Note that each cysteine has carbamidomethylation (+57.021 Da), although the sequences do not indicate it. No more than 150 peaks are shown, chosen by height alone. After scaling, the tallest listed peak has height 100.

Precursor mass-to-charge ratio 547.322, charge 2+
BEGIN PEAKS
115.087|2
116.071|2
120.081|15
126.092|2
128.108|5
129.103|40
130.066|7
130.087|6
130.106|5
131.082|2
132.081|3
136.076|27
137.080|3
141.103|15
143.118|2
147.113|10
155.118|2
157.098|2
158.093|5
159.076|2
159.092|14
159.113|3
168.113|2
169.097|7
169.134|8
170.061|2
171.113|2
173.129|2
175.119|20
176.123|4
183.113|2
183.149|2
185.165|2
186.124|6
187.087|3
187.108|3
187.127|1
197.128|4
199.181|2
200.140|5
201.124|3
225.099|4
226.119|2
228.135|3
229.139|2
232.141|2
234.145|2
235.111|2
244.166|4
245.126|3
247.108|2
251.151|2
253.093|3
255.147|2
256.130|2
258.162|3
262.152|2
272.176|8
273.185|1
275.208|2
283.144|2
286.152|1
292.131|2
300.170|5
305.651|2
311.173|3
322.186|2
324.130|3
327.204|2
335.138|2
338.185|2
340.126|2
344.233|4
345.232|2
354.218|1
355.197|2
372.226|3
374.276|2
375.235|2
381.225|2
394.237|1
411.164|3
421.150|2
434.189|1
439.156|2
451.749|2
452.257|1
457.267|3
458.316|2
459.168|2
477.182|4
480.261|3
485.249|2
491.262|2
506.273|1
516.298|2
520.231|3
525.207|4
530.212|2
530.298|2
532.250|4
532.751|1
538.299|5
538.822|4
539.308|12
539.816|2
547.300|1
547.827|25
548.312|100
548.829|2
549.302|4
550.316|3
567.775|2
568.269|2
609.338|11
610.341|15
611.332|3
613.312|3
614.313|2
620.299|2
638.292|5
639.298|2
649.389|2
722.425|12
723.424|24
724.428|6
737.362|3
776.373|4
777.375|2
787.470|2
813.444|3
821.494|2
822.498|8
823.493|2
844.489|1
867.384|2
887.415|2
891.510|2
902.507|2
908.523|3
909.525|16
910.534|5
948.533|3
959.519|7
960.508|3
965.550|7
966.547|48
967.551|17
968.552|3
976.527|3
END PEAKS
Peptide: KGSVLAYLSR [99%]
PTMs: none | Elemental formula: C49H84N14O14 | Calculated mass: 1092.6291 Da | From protein: Stress-induced-phosphoprotein 1 (HOP, Q5CCL7) | Taxon: Bombyx mori | Stretches of unproven order: none
Peak identities:
- y1, 175.119
- y2, 262.152
- y3, 375.235
- y4, 538.299
- y5, 609.338
- y6, 722.425
- y7, 821.494
- y8, 908.523
- y9, 965.550
- b2, 186.124
- b4, 372.226
- y1-NH3, 158.093
- y2-NH3, 245.126
- y8-NH3, 891.510
- y9-NH3, 948.533
- b2-H2O, 168.113
- b2-NH3, 169.097
- b3-H2O, 255.147
- b3-NH3, 256.130
- b4-H2O, 354.218
- b4-NH3, 355.197
- b9-NH3, 902.507
- b9-NH3++, 451.749
- a4, 344.233
- Imm-Y, 136.076
- Imm-Y M+1, 137.080
- y1 M+1, 176.123
- b2 M+1, 187.127

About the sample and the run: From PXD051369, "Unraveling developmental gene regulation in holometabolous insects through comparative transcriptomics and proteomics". Species of origin: Bombyx mori. Sample conditions: material: whole animal; time: egg, freshly laid (white); stage: egg. The proteins had been digested by trypsin. Instrument: Orbitrap Exploris 480, HCD.